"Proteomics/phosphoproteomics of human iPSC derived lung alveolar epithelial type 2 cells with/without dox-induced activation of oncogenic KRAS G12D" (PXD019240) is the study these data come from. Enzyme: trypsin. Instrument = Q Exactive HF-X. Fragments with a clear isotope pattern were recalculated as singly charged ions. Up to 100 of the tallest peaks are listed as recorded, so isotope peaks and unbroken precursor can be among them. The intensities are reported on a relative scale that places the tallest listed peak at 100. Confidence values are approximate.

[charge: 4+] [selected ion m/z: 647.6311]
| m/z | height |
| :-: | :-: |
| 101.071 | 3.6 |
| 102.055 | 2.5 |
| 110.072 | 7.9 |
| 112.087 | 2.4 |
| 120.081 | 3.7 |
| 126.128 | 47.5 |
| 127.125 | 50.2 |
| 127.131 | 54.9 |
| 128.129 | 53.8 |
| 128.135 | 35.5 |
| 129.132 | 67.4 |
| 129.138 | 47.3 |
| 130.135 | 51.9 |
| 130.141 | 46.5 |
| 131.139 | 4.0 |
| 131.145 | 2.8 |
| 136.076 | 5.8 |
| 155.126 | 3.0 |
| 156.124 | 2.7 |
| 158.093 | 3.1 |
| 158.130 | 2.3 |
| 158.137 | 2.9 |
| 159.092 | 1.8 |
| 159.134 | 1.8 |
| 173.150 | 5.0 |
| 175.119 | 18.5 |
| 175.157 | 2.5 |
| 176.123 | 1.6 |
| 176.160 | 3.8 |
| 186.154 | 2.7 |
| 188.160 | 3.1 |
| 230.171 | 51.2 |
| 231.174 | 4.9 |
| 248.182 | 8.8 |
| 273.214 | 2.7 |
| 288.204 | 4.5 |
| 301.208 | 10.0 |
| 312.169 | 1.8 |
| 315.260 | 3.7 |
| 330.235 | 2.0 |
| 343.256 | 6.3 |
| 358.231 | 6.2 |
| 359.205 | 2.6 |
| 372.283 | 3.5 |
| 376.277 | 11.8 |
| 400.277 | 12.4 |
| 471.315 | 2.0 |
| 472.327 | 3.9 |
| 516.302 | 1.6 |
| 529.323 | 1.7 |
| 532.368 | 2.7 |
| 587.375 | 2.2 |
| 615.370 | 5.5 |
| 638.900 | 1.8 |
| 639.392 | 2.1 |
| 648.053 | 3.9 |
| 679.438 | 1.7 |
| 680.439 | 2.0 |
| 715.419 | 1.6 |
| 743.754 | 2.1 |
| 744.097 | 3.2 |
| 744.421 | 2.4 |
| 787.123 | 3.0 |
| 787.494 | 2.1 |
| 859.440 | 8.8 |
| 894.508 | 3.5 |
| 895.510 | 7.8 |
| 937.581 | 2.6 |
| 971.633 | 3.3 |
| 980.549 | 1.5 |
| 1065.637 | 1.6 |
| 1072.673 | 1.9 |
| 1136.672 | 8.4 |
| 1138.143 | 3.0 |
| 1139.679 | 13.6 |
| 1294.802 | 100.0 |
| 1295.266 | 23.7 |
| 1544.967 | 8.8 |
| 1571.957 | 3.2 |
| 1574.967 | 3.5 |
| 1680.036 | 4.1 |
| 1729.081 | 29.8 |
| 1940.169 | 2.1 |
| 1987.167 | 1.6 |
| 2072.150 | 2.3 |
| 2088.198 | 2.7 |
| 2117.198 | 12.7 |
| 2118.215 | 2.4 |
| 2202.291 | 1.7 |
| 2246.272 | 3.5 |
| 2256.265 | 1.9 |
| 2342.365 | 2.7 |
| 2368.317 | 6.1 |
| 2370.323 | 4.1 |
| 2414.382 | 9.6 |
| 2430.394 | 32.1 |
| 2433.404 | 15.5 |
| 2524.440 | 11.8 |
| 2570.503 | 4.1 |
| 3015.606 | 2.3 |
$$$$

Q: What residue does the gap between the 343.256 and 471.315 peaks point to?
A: The match is glutamine (Q): gap 128.059, residue mass 128.059.

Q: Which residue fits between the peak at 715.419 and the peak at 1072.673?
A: The two peaks differ by 357.254; this matches lysine (K) with a TMT 6/10/11-plex tag, residue mass 357.258.

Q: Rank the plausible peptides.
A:
#1 [+229.1629]-LQGSEDGLK[+229.1629]EK[+229.1629]NEIIAR | confident

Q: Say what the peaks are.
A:
| m/z | ion |
|---|---|
| 101.071 | imm Q |
| 102.055 | imm E |
| 112.087 | imm R-NH3 |
| 126.128 | tag reporter |
| 127.125 | tag reporter |
| 127.131 | tag reporter |
| 128.129 | tag reporter |
| 128.135 | tag reporter |
| 129.132 | tag reporter |
| 129.138 | tag reporter |
| 130.135 | tag reporter |
| 130.141 | tag reporter |
| 131.139 | tag reporter |
| 131.145 | tag reporter |
| 158.093 | y1-NH3 |
| 175.119 | y1 |
| 176.123 | y1 isotope |
| 230.171 | intact tag |
| 231.174 | intact tag isotope |
| 315.260 | a1 |
| 343.256 | b1 |
| 358.231 | y7+++ |
| 471.315 | b2 |
| 472.327 | y4 |
| 587.375 | a4 |
| 615.370 | b4 |
| 715.419 | y6 |
| 859.440 | b6 |
| 1072.673 | y7 |
| 1729.081 | y11 |
| 1987.167 | b12 |
| 2117.198 | y15 |
| 2118.215 | y15 isotope |
| 2342.365 | b15 |

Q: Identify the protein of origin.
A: RUN and FYVE domain-containing protein 2 (RUFY2, Q8WXA3), residues 368 to 384.